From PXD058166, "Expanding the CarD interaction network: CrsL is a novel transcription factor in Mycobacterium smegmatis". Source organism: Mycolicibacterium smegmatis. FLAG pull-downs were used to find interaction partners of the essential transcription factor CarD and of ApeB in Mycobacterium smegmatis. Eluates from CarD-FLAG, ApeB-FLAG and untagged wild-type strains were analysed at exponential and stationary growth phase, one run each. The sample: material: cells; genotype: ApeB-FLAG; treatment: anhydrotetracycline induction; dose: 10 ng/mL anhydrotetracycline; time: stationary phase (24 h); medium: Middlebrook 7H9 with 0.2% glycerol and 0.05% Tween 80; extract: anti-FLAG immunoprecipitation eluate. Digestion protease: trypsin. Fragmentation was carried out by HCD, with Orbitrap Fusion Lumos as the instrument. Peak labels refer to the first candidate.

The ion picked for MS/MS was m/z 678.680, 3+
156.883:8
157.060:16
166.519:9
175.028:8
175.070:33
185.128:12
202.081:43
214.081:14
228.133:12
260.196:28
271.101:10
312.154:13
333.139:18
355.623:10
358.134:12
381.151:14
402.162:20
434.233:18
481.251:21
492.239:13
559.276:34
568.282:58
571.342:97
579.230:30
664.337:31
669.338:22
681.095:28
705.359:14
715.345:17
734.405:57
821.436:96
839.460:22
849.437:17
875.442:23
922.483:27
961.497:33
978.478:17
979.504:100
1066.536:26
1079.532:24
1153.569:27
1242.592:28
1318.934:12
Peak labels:
y4: 434.23
y8: 849.44
y9 +E: 978.48
y10 +T: 1079.53
y11 +Y: 1242.59
b4: 381.15
b7 +GIL: 664.34
Top candidate: HGADGILKYTESQTVATSR
Match probability: 90%
Also possible: none found
PTMs: none | Molecular formula: C86H140N26O31 | Share of listed intensity explained: 13% | Backbone bonds with an ion: 7 of 18 | Taxon: Mycolicibacterium smegmatis | Precursor neutral mass: 2033.018 Da | Order not fixed by the main ion series: H1-D4, G5-L7, S12-V15, A16-R19